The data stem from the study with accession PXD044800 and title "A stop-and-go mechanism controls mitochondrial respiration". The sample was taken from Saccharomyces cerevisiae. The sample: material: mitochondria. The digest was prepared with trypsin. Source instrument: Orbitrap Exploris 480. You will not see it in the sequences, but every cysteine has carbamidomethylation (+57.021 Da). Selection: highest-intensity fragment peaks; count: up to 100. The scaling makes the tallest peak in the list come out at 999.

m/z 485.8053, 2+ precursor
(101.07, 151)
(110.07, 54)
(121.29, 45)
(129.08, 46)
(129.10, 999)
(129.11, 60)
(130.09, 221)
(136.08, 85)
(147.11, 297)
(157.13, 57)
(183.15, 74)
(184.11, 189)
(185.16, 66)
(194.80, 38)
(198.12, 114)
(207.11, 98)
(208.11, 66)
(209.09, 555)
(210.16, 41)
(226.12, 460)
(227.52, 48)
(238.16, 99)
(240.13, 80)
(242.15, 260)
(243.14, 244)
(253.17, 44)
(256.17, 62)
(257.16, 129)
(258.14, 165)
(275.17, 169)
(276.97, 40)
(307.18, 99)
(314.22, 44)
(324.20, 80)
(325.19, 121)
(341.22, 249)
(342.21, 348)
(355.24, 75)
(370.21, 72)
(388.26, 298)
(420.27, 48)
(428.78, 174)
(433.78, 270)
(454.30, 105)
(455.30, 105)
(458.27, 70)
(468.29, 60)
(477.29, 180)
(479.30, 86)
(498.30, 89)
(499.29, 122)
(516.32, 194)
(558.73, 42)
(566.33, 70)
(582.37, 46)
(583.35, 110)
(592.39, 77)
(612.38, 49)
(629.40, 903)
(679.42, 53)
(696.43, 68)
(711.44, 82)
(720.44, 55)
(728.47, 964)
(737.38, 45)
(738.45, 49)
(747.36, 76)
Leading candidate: NKVIQLQK - 0.99
PTMs: none
Elemental formula: C43H79N13O12
Calculated mass: 969.5971 Da
Precursor error: -1.1 ppm
Explained intensity: 72%
Source protein: Cytochrome c oxidase subunit 7, mitochondrial (COX7, P10174)
Protein's organism: Saccharomyces cerevisiae
Peak assignments: 101.07 imm(Q); 129.10 y1-H2O; 130.09 y1-NH3; 147.11 y1; 226.12 b2-NH3; 242.15 int IQ; 243.14 b2; 257.16 y2-H2O; 258.14 y2-NH3; 275.17 y2; 314.22 a3; 324.20 b3-H2O; 325.19 b3-NH3; 341.22 int VIQ; 342.21 b3; 370.21 int QLQ; 388.26 y3; 420.27 y7-NH3 2+; 428.78 y7 2+; 454.30 int VIQL; 455.30 b4; 477.29 prec-NH3 2+; 498.30 y4-H2O; 499.29 y4-NH3; 516.32 y4; 566.33 b5-NH3; 583.35 b5; 612.38 y5-NH3; 629.40 y5; 679.42 b6-NH3; 696.43 b6; 711.44 y6-NH3; 728.47 y6